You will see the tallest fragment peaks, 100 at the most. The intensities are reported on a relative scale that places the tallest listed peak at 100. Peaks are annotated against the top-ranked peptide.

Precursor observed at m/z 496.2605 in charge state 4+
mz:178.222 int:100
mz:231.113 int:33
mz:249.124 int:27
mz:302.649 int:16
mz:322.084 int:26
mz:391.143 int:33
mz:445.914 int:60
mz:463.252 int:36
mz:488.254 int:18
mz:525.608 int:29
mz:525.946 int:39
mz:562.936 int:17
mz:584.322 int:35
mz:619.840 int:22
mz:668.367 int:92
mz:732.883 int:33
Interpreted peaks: a2 = 249.124, y11^3+ = 445.914, y8^2+ = 463.252, y9^2+ = 584.322, y10^2+ = 619.840, y11^2+ = 668.367, y12^2+ = 732.883
Match: EFIQEPAK[GG]NRPGPQTR [0.90]
Modified residues: a diglycine remnant of ubiquitin on K8
Formula: C85H136N28O27
Monoisotopic mass: 1981.0130 Da
Matched intensity: 50%
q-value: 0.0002
Residues the ladder does not order: E1-Q4, N9-R16

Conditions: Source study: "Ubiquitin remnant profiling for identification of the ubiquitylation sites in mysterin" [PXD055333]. Source species: Homo sapiens. The sample: strain: HEK293T; material: cells; genotype: mysterin RING finger and RZ finger mutant (H4014N/H4509A) overexpression; extract: K-ε-GG ubiquitin remnant peptide enrichment. Peptides were generated by digestion with trypsin. Instrument: Orbitrap Fusion Lumos, HCD.